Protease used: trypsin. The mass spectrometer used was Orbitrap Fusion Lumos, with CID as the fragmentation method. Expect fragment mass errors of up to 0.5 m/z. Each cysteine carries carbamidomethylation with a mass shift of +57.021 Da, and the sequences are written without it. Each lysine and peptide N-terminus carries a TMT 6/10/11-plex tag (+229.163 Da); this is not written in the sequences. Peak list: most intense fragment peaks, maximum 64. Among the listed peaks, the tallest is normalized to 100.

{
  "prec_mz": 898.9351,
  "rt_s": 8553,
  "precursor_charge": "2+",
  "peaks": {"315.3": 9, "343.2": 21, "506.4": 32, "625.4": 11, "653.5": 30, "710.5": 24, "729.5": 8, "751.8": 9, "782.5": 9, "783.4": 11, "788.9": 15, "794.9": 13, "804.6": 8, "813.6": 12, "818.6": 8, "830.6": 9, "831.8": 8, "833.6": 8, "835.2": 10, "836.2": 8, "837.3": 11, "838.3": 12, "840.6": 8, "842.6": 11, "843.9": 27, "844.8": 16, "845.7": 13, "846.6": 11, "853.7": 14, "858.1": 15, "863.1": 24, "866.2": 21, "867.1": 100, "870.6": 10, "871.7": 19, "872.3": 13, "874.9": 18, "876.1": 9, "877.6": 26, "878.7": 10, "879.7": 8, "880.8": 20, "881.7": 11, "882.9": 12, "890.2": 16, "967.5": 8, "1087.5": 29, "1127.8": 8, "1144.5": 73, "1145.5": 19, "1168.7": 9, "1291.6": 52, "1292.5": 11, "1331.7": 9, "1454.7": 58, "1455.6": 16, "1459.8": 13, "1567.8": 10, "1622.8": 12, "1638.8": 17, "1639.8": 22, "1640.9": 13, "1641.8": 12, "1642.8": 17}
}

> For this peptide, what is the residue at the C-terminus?
R, arginine.

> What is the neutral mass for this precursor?
The value is 1795.856 Da, the product of (m/z − 1.00728) and 2.

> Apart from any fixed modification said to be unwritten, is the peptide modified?
No, none.

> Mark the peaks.
y8 1087.5, y9 +G 1144.5, y10 +F 1291.6, y11 +Y 1454.7, b1 +L 343.2, b2 +Y 506.4, b3 +F 653.5, b4 +G 710.5, b6 +PC 967.5, b8 +NS 1168.7, b9 +Y 1331.7, b10 +Q 1459.8, b11 +Y 1622.8, a1 315.3, a3 625.4, parent-H2O++ 890.2, y9 M+1 1145.5, y10 M+1 1292.5, y11 M+1 1455.6

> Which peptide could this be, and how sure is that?
  LYFGPCNSYQYR, 0.99